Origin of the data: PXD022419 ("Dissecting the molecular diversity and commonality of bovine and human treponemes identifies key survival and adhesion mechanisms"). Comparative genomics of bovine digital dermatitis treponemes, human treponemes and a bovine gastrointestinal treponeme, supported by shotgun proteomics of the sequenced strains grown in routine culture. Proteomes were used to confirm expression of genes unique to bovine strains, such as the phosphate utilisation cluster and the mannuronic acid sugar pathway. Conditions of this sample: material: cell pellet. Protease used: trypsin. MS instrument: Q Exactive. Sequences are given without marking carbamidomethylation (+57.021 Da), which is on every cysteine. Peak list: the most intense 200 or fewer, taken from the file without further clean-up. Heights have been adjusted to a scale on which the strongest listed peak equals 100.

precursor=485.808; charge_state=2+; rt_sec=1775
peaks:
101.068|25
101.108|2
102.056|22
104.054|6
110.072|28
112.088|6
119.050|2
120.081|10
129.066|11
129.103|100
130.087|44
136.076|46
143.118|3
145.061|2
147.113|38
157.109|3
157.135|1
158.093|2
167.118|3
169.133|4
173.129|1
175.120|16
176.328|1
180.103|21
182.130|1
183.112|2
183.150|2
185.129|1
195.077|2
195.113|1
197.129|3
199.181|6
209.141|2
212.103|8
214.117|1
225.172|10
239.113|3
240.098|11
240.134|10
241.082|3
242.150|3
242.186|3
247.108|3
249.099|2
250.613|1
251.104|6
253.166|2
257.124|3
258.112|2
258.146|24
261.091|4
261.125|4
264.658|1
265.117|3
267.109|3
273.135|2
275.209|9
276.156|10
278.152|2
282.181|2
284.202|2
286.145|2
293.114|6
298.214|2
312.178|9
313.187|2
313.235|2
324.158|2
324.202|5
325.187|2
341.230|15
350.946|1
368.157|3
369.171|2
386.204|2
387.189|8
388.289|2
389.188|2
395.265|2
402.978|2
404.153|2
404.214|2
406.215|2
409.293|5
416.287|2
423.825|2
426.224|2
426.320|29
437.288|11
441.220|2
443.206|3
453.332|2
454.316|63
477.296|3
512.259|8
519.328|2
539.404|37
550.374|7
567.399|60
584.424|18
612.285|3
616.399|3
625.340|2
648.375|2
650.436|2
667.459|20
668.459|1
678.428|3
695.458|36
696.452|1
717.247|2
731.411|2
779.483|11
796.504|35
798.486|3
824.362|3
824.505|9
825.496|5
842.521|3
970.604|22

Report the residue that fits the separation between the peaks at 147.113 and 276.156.
Delta = 129.043; match: glutamate (E) (residue mass 129.043).

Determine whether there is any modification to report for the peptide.
Nope.

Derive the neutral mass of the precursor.
Neutral mass: 969.601 Da; formula: (m/z − 1.00728) × 2.

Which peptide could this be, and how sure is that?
{"RIAILQEK": "confident, 99%"}

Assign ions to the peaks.
147.113 is y1 | 276.156 is y2 | 404.214 is y3 | 341.230 is b3 | 454.316 is b4 | 567.399 is b5 | 284.202 is b5++ | 695.458 is b6 | 824.505 is b7 | 129.103 is y1-H2O | 130.087 is y1-NH3 | 258.146 is y2-H2O | 386.204 is y3-H2O | 387.189 is y3-NH3 | 253.166 is b2-NH3 | 324.202 is b3-NH3 | 437.288 is b4-NH3 | 550.374 is b5-NH3 | 678.428 is b6-NH3 | 313.235 is a3 | 426.320 is a4 | 539.404 is a5 | 667.459 is a6 | 796.504 is a7 | 477.296 is p-NH3++ | 970.604 is p | 298.214 is IAI internal | 101.108 is imm. K | 102.056 is imm. E | 112.088 is imm. R-NH3 | 668.459 is a6 isotope
Probable co-eluting peptide: DGDEHYILAEHR [z=3] - 175.120 is y1 | 312.178 is y2 | 441.220 is y3 | 512.259 is y4 | 625.340 is y5 | 717.247 is b6